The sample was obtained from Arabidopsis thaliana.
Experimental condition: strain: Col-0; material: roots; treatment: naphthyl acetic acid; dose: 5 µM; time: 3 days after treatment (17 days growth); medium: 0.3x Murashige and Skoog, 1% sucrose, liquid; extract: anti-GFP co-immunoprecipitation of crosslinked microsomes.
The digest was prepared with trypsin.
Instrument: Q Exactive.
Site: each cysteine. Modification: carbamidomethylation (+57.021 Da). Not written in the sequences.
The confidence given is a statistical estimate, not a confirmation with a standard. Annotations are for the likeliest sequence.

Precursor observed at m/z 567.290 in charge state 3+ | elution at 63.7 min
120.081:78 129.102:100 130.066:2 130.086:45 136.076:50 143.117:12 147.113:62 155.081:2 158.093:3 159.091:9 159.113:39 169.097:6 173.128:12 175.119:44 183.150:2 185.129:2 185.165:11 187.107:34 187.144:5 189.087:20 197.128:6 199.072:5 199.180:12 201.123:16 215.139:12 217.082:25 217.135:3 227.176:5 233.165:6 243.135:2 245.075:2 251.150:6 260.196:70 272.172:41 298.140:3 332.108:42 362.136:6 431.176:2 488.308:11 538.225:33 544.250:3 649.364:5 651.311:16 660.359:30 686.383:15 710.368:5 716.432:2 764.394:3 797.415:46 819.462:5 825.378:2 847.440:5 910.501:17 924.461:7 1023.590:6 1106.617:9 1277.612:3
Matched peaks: y1 147.113, y2 260.196, y4 488.308, y6 660.359, y7 797.415, y8 910.501, y9 1023.590, b2 187.107, b4 431.176, y1-H2O 129.102, y1-NH3 130.086, y10-CH4SO 1106.617, b2-H2O 169.097, b3-H2O 298.140, a2 159.113, int(SED) 332.108, int(DVM(ox)) 362.136
Proposed peptide: VSEDVM(ox)LLHGDLDLK [99%]
Modified residues: oxidation on M6; Molecular formula: C73H122N18O26S; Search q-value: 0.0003; Neutral mass: 1698.848 Da